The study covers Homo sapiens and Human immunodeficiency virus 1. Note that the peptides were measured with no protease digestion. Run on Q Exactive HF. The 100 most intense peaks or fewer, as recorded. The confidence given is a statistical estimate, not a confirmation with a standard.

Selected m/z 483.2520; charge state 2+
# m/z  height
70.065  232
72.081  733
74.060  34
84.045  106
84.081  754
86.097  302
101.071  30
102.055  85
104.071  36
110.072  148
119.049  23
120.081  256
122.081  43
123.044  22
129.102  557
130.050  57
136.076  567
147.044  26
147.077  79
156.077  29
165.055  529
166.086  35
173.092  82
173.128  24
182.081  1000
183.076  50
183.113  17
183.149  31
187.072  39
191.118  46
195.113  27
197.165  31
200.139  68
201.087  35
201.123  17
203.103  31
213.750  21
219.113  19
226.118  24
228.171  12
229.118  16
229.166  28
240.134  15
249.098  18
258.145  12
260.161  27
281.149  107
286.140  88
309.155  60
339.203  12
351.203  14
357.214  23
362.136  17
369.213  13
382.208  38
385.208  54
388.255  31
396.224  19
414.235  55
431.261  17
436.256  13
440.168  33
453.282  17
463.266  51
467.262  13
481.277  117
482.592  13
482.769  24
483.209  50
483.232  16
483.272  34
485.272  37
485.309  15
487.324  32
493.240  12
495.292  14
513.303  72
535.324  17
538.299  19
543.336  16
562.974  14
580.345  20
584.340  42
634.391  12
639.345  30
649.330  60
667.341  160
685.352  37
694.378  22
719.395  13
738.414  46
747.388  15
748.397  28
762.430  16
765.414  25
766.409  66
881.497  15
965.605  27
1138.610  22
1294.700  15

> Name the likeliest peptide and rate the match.
EAAKVGEVY
ID confidence: very strong

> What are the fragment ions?
182.081 [y1+] | 281.149 [y2+] | 694.378 [y6+] | 765.414 [y7+] | 201.087 [b2+] | 685.352 [b7+] | 183.076 [b2-H2O+] | 382.208 [b4-H2O+] | 481.277 [b5-H2O+] | 538.299 [b6-H2O+] | 667.341 [b7-H2O+] | 766.409 [b8-H2O+] | 102.055 [a1+] | 173.092 [a2+] | 286.140 [int VGE] | 385.208 [int VGEV] | 414.235 [int KVGE] | 72.081 [Imm-V] | 84.045 [Imm-E-H2O] | 84.081 [Imm-K-NH3] | 136.076 [Imm-Y]

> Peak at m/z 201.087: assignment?
The peak at m/z 201.087 comes from b2+, that is, the first 2 residues (EA), charge 1+.

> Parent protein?
Putative rhophilin-2-like protein RHPN2P1 (RHPN2P1, A8MT19, Homo sapiens), residues 228 to 236; it is shared, with other genes numbering 1.

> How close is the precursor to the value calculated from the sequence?
The calculated value is m/z 483.2506, and the resulting error is +3.0 ppm.

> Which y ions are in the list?
y1, y2, y6 and y7.